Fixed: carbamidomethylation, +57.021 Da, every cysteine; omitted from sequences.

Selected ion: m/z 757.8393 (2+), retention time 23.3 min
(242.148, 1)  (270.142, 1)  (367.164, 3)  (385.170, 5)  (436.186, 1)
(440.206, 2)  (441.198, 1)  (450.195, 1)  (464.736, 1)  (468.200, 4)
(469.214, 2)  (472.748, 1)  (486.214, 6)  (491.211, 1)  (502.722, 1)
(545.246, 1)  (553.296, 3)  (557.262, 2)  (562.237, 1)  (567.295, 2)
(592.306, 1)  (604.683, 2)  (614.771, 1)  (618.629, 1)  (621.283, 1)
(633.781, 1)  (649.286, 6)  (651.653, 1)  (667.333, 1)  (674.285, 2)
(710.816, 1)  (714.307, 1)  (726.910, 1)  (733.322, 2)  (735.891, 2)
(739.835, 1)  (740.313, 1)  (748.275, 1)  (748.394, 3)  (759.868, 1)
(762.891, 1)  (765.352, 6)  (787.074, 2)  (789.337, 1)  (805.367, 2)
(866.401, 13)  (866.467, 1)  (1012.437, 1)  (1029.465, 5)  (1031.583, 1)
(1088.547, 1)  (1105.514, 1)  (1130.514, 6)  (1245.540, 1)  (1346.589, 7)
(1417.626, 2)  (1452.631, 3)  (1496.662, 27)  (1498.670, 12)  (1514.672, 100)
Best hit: PATDTYTGQFEER
Estimated confidence: 99%
PTMs: none
Molecular formula: C65H95N17O25
Bond coverage: 7 of 12
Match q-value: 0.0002
Protein's organism: Caulobacter vibrioides
Measured neutral mass: 1513.664 Da
Ion assignments: [(242.148, "a3"), (270.142, "b3"), (367.164, "b4-18"), (385.170, "b4"), (450.195, "int(YTGQ)"), (649.286, "b6"), (765.352, "y6"), (789.337, "b8-18"), (866.401, "y7"), (1012.437, "y8-17"), (1029.465, "y8"), (1130.514, "y9"), (1245.540, "y10"), (1346.589, "y11"), (1417.626, "y12"), (1514.672, "prec")]

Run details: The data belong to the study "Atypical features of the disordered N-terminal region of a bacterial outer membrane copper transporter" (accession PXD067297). Organism(s): Caulobacter vibrioides NA1000. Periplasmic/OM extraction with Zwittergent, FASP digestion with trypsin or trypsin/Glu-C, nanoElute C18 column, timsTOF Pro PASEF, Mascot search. For digestion, trypsin was used. Mass spectrometer: timsTOF Pro.